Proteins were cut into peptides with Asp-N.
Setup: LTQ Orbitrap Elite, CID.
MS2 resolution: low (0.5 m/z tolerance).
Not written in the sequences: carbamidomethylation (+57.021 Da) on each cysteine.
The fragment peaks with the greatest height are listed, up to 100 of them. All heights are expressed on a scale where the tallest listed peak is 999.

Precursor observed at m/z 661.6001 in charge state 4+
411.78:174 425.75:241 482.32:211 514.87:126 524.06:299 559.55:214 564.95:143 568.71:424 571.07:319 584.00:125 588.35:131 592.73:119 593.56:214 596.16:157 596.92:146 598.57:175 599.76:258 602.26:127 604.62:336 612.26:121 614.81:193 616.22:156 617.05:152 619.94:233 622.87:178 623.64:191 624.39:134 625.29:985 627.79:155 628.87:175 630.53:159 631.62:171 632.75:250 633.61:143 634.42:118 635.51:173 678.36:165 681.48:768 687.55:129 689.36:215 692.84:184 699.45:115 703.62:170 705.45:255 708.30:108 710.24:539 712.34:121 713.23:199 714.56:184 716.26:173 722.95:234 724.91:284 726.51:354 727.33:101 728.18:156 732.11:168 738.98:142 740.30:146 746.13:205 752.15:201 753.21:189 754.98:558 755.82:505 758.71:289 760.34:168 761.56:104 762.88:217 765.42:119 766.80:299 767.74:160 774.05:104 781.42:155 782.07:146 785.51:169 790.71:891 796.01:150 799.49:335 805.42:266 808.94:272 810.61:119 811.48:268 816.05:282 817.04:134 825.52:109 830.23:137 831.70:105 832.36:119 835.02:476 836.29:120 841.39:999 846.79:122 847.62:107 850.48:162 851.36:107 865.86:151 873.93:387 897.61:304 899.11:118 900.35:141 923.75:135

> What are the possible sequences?
DDASKPVHLTAFLGYKAGM[Oxidation]THIVR
How sure: 0.99

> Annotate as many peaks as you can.
841.39 (y15^2+); 625.29 (y5); 790.71 (y14^2+); 681.48 (y12^2+); 754.98 (y13^2+); 897.61 (y16^2+); 850.48 (b8); 900.35 (y8); 851.36 (b8 M+1)

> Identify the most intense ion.
The peak at m/z 841.39 is the ion y15^2+, which here means the last 15 residues (TAFLGYKAGMTHIVR), charge 2+.

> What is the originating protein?
Large ribosomal subunit protein uL3A (rpl301, P40372), residues 35 to 58 (other genes whose proteins hold it: 1).